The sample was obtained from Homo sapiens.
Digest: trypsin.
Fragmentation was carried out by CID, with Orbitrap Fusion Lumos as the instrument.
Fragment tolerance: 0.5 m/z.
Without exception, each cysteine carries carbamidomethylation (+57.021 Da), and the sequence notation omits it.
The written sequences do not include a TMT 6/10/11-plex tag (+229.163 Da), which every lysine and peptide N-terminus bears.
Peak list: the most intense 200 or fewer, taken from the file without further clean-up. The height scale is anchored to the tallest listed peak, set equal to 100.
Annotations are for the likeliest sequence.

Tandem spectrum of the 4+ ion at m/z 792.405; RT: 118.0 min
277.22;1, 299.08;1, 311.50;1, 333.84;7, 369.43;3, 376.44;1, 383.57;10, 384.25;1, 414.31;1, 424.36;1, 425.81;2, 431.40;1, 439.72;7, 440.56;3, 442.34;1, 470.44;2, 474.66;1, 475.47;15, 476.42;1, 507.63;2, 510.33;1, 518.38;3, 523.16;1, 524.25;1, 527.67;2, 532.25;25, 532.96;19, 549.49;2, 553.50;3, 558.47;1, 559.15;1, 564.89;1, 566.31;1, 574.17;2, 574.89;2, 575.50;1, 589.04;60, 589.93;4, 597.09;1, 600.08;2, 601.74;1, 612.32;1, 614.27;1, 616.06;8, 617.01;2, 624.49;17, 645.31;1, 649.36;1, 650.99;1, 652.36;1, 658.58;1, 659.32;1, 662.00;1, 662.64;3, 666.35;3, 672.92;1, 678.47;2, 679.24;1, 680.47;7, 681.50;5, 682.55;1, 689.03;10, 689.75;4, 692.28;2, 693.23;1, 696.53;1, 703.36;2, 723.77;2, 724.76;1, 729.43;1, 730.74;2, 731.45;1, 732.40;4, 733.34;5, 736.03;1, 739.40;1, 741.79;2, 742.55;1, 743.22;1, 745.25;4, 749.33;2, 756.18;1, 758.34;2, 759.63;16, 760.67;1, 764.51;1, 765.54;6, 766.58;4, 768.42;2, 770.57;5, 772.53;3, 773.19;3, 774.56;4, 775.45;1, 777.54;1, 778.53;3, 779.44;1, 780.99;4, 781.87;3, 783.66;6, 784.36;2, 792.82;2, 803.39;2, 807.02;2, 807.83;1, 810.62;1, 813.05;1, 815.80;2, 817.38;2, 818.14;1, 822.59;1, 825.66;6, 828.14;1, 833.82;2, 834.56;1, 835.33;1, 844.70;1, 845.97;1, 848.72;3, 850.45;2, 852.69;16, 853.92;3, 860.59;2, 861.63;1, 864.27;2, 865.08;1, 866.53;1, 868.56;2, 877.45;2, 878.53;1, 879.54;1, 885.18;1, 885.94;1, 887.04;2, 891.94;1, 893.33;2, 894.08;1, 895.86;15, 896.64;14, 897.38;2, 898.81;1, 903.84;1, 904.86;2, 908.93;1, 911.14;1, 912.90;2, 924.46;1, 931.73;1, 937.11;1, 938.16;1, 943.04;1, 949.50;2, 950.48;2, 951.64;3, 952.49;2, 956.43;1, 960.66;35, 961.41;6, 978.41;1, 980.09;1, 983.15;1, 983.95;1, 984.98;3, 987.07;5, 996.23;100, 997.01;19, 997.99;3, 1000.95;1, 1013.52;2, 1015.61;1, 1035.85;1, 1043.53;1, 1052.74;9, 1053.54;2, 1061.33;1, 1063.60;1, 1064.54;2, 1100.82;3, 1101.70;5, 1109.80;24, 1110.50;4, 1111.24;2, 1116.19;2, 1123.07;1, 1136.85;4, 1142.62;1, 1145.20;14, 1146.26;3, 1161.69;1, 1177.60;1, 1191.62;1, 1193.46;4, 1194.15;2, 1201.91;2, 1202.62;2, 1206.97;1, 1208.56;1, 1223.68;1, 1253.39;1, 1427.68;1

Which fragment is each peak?
y14^2 (759.63), y16^2 +DA (852.69), y17^2 +S (895.86), y18^2 +E (960.66), y19^2 +A (996.23), y20^2 +I (1052.74), y21^2 +N (1109.80), y22^2 +A (1145.20), b4 (666.35), b5 +V (765.54), b5^2 (383.57), b7^2 +LA (475.47), b8^2 +N (532.25), b9^2 +I (589.04), b10^2 +A (624.49), b11^2 +E (689.03), b14^2 +SDA (825.66), b17^2 +GVY (984.98)

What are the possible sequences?
1) GHELVLANIAESDAGVYTCHAANLAGQR	0.99

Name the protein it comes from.
Inactive tyrosine-protein kinase 7 (PTK7, Q13308), residues 373 to 400.